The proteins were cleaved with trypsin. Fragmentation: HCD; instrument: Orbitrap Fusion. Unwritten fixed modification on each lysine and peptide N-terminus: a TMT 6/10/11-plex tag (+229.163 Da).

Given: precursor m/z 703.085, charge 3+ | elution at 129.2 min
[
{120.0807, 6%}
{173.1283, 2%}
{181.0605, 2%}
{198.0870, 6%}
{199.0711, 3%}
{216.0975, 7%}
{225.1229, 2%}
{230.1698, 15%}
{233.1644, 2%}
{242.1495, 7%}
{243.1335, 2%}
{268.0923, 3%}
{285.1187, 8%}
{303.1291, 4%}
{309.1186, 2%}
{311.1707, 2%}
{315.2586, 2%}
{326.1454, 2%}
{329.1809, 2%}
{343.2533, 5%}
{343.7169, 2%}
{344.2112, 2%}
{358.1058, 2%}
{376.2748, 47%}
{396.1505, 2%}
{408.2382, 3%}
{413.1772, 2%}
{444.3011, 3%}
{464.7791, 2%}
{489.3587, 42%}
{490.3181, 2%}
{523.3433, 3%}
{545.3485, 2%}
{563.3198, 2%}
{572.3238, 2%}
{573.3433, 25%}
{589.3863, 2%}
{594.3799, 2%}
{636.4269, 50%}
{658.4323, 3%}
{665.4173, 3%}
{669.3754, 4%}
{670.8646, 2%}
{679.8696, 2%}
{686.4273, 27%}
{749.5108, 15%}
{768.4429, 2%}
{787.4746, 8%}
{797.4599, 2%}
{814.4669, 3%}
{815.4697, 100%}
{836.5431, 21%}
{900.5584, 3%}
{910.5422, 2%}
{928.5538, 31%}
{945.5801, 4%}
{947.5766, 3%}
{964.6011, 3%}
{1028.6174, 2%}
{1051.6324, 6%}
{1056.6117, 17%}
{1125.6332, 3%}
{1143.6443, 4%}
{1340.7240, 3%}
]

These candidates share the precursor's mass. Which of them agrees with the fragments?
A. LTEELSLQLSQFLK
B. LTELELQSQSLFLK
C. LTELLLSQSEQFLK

Answer: B, LTELELQSQSLFLK. Tally of matched b and y ions: 9 for A, 15 for B and 7 for C.

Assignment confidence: 99%
Marked peaks:
120.08,imm F
198.09,int. QS-H2O
216.10,int. QS
225.12,int. EL-H2O
230.17,cleaved tag
242.15,int. LQ
243.13,int. EL
285.12,int. SQS-H2O
303.13,int. SQS
311.17,int. LQS-H2O
315.26,a1
329.18,int. LQS
343.25,b1
376.27,y1
444.30,b2
489.36,y2
545.35,a3
573.34,b3
636.43,y3
658.43,a4
686.43,b4
749.51,y4
787.47,a5
797.46,b5-H2O
815.47,b5
836.54,y5
900.56,a6
910.54,b6-H2O
928.55,b6
947.58,y6-NH3
964.60,y6
1028.62,a7
1051.63,y7
1056.61,b7
1125.63,b8-H2O
1143.64,b8
1340.72,b10-H2O